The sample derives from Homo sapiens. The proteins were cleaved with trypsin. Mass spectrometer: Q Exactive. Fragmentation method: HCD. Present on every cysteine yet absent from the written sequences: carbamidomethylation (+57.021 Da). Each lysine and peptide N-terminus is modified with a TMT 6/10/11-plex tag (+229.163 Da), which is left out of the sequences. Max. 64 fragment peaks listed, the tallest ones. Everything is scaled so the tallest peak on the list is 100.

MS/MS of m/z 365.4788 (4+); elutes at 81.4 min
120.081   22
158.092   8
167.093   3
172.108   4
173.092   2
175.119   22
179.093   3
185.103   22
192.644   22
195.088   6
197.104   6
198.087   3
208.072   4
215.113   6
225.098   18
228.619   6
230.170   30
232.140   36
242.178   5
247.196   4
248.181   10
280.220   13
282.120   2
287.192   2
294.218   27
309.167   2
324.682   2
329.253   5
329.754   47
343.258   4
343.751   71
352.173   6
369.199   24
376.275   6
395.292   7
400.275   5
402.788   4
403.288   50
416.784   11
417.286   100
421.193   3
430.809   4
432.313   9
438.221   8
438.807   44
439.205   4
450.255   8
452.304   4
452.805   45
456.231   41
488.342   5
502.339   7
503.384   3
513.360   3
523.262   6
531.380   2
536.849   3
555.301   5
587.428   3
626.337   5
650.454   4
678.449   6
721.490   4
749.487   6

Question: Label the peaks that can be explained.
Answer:
175.119 → y1 +R
232.140 → y2 +G
369.199 → y3 +H
185.103 → y3^2
456.231 → y4 +S
228.619 → y4^2
555.301 → y5 +V
626.337 → y6 +A
587.428 → b1 +K
294.218 → b1^2
343.751 → b2^2 +V
417.286 → b3^2 +F
452.805 → b4^2 +A
502.339 → b5^2 +V
158.092 → y1-NH3
215.113 → y2-NH3
352.173 → y3-NH3
438.221 → y4-H2O
439.205 → y4-NH3
536.849 → b6-H2O^2
167.093 → HG-CO internal
195.088 → HG internal
197.104 → SH-CO internal
225.098 → SH internal
282.120 → SHG internal
120.081 → imm F
230.170 → whole tag

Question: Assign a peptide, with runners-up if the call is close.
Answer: KVFAVSHGR - confident

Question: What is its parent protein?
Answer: Fibronectin (FN1, P02751), residues 976 to 984.